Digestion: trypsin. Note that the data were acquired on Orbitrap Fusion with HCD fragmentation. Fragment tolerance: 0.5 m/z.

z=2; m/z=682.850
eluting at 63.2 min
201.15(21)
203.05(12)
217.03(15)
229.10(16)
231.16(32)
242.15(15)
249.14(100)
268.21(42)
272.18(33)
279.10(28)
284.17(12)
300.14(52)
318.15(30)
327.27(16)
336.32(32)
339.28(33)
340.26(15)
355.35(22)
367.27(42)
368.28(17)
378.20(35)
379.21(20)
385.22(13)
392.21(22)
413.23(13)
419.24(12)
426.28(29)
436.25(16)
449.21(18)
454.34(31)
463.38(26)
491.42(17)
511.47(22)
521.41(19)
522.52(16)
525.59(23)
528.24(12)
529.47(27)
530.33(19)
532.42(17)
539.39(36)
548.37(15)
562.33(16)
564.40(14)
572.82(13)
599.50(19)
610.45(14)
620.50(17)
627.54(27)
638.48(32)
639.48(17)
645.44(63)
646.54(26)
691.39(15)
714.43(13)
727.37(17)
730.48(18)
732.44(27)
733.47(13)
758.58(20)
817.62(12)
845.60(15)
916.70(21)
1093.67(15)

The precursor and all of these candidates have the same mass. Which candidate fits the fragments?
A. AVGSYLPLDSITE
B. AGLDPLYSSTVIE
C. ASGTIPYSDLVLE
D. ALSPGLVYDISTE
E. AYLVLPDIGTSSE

The answer is D. b and y ions matched in the spectrum: 4 for A, 5 for B, 0 for C, 11 for D and 0 for E.

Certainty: firm
Ion assignments:
231.16	y2-H2O
249.14	y2
272.18	b3
318.15	y3-H2O
336.32	y3
426.28	b5
449.21	y4
521.41	b6-H2O
539.39	b6
564.40	y5
610.45	a7
620.50	b7-H2O
638.48	b7
639.48	b7 iso1
727.37	y6
1093.67	y10